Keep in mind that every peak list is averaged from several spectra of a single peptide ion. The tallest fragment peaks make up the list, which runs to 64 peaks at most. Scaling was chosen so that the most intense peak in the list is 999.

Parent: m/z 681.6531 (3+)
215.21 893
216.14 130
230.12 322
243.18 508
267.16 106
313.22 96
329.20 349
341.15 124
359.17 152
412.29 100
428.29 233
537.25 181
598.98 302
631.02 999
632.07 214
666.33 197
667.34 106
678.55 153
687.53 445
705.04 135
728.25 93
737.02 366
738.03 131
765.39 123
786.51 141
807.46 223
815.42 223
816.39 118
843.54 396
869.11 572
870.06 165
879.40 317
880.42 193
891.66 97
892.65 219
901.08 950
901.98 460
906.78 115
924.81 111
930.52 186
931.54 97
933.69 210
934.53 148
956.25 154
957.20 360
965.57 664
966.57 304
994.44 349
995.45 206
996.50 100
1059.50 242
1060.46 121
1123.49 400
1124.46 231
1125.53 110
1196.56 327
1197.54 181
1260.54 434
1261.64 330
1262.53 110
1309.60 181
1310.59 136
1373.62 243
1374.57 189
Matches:
#1 IEDNVVIHEN[Deamidated]NVENM[Oxidation]TR (50%)
#2 IEDNVVIHENN[Deamidated]VENM[Oxidation]TR (45%)
The site of the modification is ambiguous.
From protein: Xaa-Pro dipeptidase (pepQ, P21165)
Ion assignments (best match): [(215.21, "a2"), (243.18, "b2"), (537.25, "y4"), (631.02, "y10++"), (666.33, "y5"), (667.34, "y5 13C"), (678.55, "y11-H2O++"), (687.53, "y11++"), (737.02, "y12++"), (765.39, "y6"), (786.51, "y13++"), (843.54, "y14++"), (879.40, "y7"), (880.42, "y7 13C"), (901.08, "y15++"), (965.57, "y16++"), (994.44, "y8"), (995.45, "y8 13C"), (1123.49, "y9"), (1124.46, "y9 13C"), (1260.54, "y10"), (1261.64, "y10 13C"), (1373.62, "y11"), (1374.57, "y11 13C")]

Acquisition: The sample derives from Escherichia coli. For these spectra the fragmentation method was HCD. Low-resolution MS/MS; allow 0.5 m/z on fragment masses.